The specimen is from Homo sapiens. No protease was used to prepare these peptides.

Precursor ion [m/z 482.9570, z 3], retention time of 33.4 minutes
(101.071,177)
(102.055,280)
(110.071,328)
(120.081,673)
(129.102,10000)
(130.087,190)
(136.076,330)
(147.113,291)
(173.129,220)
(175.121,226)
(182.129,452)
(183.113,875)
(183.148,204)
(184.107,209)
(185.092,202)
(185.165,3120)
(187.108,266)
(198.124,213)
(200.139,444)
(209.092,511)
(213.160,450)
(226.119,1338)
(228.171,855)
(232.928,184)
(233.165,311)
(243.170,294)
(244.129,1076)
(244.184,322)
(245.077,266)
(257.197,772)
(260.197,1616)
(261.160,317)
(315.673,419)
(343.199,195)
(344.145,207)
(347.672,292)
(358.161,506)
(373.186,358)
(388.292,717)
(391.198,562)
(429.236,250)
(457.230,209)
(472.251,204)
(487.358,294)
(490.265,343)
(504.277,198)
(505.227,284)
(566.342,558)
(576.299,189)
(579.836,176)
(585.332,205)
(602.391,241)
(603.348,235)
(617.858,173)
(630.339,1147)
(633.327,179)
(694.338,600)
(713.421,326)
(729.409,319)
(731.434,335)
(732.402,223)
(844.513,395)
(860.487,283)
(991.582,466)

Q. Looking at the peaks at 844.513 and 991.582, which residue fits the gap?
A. Taking the difference yields 147.069, in agreement with phenylalanine (F), residue mass 147.068.

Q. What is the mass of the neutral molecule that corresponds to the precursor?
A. 1445.849 Da. Working: subtract the proton mass 1.00728 from the m/z, then multiply by 3.

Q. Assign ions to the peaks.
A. 260.197 is y2, 388.292 is y3, 487.358 is y4, 244.184 is y4++, 602.391 is y5, 731.434 is y6, 844.513 is y7, 991.582 is y8, 617.858 is y10++, 213.160 is b2, 603.348 is b5, 243.170 is y2-NH3, 713.421 is y6-H2O, 185.165 is a2, 343.199 is internal VDK, 344.145 is internal EDV, 358.161 is internal LED, 391.198 is internal DKF, 457.230 is internal LEDV, 490.265 is internal VDKF, 505.227 is internal FLED, 102.055 is imm E, 120.081 is imm F

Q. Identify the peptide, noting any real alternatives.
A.
#1 LVDKFLEDVKKL (0.99)

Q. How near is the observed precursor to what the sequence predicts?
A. The calculated m/z is 482.9571, so the error is -0.1 ppm.

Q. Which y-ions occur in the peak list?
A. y2, y3, y4, y5, y6, y7, y8 and y10.

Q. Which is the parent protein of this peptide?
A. Alpha-1-antitrypsin (SERPINA1, P01009), residues 150 to 161.